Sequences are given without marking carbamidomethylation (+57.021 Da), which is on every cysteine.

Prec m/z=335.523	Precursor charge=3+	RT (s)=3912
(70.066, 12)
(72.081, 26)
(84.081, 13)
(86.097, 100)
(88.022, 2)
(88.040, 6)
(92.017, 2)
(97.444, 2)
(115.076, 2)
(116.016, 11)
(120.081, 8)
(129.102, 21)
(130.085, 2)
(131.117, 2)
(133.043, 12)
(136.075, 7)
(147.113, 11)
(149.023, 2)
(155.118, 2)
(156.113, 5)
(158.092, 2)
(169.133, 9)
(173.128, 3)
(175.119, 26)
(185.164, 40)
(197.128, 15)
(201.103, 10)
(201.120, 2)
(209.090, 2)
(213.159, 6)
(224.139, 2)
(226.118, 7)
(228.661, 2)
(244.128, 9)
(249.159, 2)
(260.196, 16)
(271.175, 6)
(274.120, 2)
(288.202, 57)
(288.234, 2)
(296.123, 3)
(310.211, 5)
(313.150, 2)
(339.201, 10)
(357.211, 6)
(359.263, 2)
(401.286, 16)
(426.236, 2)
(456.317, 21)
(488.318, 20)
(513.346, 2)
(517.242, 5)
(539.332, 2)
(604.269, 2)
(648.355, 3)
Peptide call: DKLCSLIR
Estimated confidence: 99%
Alternative assignments: none
Calculated monoisotopic mass: 1003.5485 Da
Matched intensity: 53%
Cleavages seen: 6 of 7
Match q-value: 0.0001
Protein match: Small ribosomal subunit protein eS1 (PBANKA_1215600, A0A509AQP3)
Protein's organism: Plasmodium berghei
Precursor neutral mass: 1003.547 Da
Stretches of unproven order: D1-K2
Assigned peaks: 84.081: imm. K-NH3, 86.097: imm. L/I, 88.040: a1, 133.043: imm. C(cam), 158.092: y1-NH3, 175.119: y1, 226.118: b2-H2O, 244.128: b2, 271.175: y2-NH3, 274.120: int(LC), 288.202: y2, 339.201: b3-H2O, 357.211: b3, 401.286: y3, 488.318: y4, 517.242: b4, 604.269: b5, 648.355: y5

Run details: The protease used was trypsin. Spectrometer: Q Exactive Plus.